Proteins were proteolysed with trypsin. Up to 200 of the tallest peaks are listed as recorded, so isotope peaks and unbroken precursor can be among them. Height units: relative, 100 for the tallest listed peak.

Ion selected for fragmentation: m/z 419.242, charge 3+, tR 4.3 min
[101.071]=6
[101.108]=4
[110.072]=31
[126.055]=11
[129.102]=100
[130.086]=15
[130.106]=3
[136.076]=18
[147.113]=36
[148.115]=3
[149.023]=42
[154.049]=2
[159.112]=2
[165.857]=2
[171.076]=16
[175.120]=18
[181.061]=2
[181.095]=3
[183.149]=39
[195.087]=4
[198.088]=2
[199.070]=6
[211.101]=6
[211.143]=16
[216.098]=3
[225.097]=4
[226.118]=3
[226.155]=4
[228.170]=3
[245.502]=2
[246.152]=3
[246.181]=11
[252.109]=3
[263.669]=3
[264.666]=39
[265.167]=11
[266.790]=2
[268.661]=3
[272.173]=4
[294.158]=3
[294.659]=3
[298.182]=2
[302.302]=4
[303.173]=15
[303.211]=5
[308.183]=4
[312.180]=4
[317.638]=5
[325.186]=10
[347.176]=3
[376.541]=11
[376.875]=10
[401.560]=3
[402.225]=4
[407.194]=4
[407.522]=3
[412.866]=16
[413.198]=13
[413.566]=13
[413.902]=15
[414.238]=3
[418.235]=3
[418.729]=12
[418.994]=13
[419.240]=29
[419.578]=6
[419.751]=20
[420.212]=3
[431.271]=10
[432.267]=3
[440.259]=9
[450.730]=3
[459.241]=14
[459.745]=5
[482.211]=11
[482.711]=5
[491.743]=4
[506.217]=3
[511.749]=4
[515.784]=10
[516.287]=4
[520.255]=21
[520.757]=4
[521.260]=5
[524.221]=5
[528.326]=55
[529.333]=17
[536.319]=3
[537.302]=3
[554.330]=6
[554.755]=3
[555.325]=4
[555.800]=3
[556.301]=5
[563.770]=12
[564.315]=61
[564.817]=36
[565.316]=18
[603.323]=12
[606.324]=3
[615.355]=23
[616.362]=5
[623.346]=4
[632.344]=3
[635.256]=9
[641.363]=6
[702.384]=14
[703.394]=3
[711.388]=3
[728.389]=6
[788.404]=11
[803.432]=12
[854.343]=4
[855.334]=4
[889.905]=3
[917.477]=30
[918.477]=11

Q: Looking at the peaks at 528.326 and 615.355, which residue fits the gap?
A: The separation is 87.029, consistent with serine (S) at residue mass 87.032.

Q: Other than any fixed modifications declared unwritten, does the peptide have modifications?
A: None to report.

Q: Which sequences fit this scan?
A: KPINTSSPQKR
P(correct): 99%

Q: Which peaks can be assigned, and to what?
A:
175.120  y1
303.211  y2
431.271  y3
528.326  y4
264.666  y4 2+
615.355  y5
308.183  y5 2+
702.384  y6
803.432  y7
402.225  y7 2+
917.477  y8
459.241  y8 2+
515.784  y9 2+
564.315  y10 2+
376.541  y10 3+
226.155  b2
554.330  b5
641.363  b6
728.389  b7
450.730  y8-NH3 2+
555.800  y10-NH3 2+
536.319  b5-H2O
537.302  b5-NH3
268.661  b5-H2O 2+
623.346  b6-H2O
312.180  b6-H2O 2+
101.108  a1
413.566  p-NH3 3+
419.240  p 3+
325.186  int(PIN)
101.071  imm(Q)
265.167  y4 2+ isotope
376.875  y10 3+ isotope
413.902  p-NH3 3+ isotope
414.238  p-NH3 3+ 2nd isotope
419.578  p 3+ isotope
459.745  y8 2+ isotope
516.287  y9 2+ isotope
529.333  y4 isotope
564.817  y10 2+ isotope
565.316  y10 2+ 2nd isotope
616.362  y5 isotope
703.394  y6 isotope
918.477  y8 isotope